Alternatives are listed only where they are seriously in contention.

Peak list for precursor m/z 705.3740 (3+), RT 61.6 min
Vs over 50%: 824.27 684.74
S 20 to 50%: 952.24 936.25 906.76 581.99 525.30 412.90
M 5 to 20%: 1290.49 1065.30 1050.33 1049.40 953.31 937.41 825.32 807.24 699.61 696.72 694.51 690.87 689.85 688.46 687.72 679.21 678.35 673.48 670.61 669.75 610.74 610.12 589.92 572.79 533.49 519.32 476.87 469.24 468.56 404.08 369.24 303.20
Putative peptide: [TMT6plex]-LATYEEILGAPHASEQR (0.99)
Modified residues: a TMT 6/10/11-plex tag on the N-terminus
Elemental formula: C90[13C]4H149N24[15N]O30
Calculated monoisotopic mass: 2113.1007 Da
Precursor mass error: -0.2 ppm
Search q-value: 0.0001
Source protein: Neuroblastoma amplified sequence (Nbas, E9Q411)
Protein positions: 694-710
Taxon: Mus musculus
Order not fixed by the main ion series: L1-Y4, H12-A13, S14-E15, Q16-R17
Labelled peaks:
303.20	y2
519.32	y4
824.27	y7
412.90	y7 2+
952.24	y9
476.87	y9 2+
1065.30	y10
533.49	y10 2+
678.35	b4
936.25	b6
1049.40	b7
525.30	b7 2+
581.99	b8 2+
610.12	b9 2+
1290.49	b10
694.51	b11 2+
906.76	b15 2+
572.79	b8-H2O 2+
468.56	b6 2+ or y9-NH3 2+
589.92	y11 2+ or y5
699.61	parent-H2O 3+
825.32	y7 13C
937.41	b6 13C
953.31	y9 13C
1050.33	b7 13C

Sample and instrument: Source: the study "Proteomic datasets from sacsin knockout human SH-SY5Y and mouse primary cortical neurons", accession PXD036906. Biological source: Mus musculus. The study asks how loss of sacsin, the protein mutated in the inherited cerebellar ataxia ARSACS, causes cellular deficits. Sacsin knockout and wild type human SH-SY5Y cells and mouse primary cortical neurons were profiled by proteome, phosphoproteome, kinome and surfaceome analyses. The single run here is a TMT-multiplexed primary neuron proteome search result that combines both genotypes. Digestion of the proteins employed trypsin. Fragmentation = CID. Fragment masses are of low resolution, good to about 0.5 m/z.